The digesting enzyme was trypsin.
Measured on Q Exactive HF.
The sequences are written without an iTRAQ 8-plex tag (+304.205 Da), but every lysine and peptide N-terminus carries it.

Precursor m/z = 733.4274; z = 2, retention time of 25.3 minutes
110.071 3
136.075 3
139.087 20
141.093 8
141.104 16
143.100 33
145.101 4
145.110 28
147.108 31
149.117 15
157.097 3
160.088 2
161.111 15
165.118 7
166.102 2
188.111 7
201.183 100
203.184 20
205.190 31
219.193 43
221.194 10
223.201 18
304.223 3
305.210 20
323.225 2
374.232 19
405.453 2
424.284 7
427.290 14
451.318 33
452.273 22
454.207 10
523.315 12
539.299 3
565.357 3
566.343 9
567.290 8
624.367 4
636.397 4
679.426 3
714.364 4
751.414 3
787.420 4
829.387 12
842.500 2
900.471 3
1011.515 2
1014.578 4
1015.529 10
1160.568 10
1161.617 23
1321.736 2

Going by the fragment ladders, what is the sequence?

Precursor record: m/z 733.4274 | charge 2+ | neutral mass 1464.840 Da.

y series, reading in from the C-terminus, initial value water plus a proton (19.018):
y1 451.318: +432.300 = K(+304.21)
y2 566.343: +115.025 = D
y3 679.426: +113.083 = L/I
y4 842.500: +163.074 = Y
y6 1014.578: +172.078 = a gap that could be A + T
MH+ - last y ion: 451.27 = F with the terminal +304.21

b series, N-terminal end first, starting from the mass of a proton (1.007):
b1 452.273: +451.266 = F with the terminal +304.21
b2 523.315: +71.042 = A
b3 624.367: +101.052 = T
b4 787.420: +163.053 = Y
b6 1015.529: +228.109 = a gap that could be D + L/I, or E + V, or M + P
Gap from the last b ion to MH+ - H2O: 432.31 = K(+304.21)

Spectrum assigned to FATYIDK (calc. 1464.844 Da). These steps cannot tell L from I.

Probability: 99%
Peak annotations: 451.318: y1 | 566.343: y2 | 679.426: y3 | 842.500: y4 | 1014.578: y6 | 452.273: b1 | 523.315: b2 | 624.367: b3 | 787.420: b4 | 1015.529: b6 | 424.284: a1 | 136.075: Imm-Y | 305.210: tag ion